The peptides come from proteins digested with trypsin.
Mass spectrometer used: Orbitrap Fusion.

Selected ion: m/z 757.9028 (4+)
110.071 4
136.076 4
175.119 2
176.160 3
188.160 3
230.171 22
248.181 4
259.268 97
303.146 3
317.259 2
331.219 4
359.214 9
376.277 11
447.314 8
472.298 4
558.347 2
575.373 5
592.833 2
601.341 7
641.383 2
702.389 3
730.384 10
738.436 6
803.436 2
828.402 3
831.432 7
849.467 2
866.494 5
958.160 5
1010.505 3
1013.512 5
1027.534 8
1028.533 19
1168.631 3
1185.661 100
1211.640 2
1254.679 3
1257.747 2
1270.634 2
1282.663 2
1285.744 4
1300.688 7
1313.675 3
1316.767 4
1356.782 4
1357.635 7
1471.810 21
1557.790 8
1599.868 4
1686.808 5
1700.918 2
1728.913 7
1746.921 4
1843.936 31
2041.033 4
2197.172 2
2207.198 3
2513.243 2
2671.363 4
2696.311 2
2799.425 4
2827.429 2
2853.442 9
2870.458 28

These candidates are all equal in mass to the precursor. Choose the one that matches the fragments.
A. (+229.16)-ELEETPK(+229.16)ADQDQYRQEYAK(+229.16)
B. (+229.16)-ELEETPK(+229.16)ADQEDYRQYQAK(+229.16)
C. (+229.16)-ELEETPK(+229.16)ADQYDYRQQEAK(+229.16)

B, namely (+229.16)-ELEETPK(+229.16)ADQEDYRQYQAK(+229.16). Matched ions (b and y): 12 for A, 19 for B and 13 for C.

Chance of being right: 99%
Matched peaks:
mz,ion
1185.661,y7
1843.936,b12
230.171,tag ion
1471.810,b9
376.277,y1
730.384,b4
359.214,b1
447.314,y2
1557.790,y10
601.341,b3
1728.913,b11
831.432,b5
1300.688,y8
738.436,y4
866.494,y5
575.373,y3
331.219,a1
136.076,Imm-Y
472.298,b2
1356.782,b8
1285.744,b7
1599.868,b10
1168.631,y7-NH3
828.402,y11-NH3^2+
702.389,a4
641.383,internal PK(+229.16)AD
1257.747,a7
803.436,a5
849.467,y5-NH3
558.347,y3-NH3
1700.918,a11
1270.634,y17-NH3^2+